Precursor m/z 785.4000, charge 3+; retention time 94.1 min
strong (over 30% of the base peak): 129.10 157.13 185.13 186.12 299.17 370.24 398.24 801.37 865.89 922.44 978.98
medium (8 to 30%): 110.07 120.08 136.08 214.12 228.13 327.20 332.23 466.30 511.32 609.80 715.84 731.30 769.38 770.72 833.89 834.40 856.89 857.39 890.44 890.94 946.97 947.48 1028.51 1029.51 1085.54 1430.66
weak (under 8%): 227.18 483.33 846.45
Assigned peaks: 110.07 = imm H, 129.10 = y1-18, 157.13 = a2, 185.13 = b2, 186.12 = int GK, 214.12 = int NV, 227.18 = int LL, 228.13 = int IN, 299.17 = b3, 327.20 = int INV, 332.23 = y3, 370.24 = a4, 398.24 = b4, 483.33 = a5, 511.32 = b5, 609.80 = y10(2+), 715.84 = y12(2+), 769.38 = y14-64(2+), 801.37 = y14(2+), 833.89 = y15-64(2+), 856.89 = y15-18(2+), 857.39 = y15-18(2+) 13C, 865.89 = y15(2+), 890.44 = y16-64(2+), 890.94 = y16-64(2+) 13C, 922.44 = y16(2+), 946.97 = y17-64(2+), 947.48 = y17-64(2+) 13C, 978.98 = y17(2+), 1028.51 = y18(2+), 1085.54 = y19(2+), 1430.66 = y12
ID: AINVLLEGNPDTHSWEM[+15.9949]VGKK (90%)
Mods: oxidation on M17; Elemental formula: C103H164N28O33S; Precursor mass error: +1.9 ppm; Matched intensity: 92%; Species: Homo sapiens; Neutral mass: 2353.178 Da; Residues whose order the peaks leave open: A1-I2, G8-N9, P10-D11, T12-V18, G19-K21

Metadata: Source species: Homo sapiens. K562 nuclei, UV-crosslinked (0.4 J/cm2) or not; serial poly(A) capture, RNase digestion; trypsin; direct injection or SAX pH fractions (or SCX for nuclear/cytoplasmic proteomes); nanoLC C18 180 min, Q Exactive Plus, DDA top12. Conditions of this sample: strain: K562; material: cytoplasmic fraction; extract: total protein; method: nanoLC-MS/MS Q Exactive Plus, data-dependent. The proteins underwent trypsin digestion. Fragmentation method: HCD.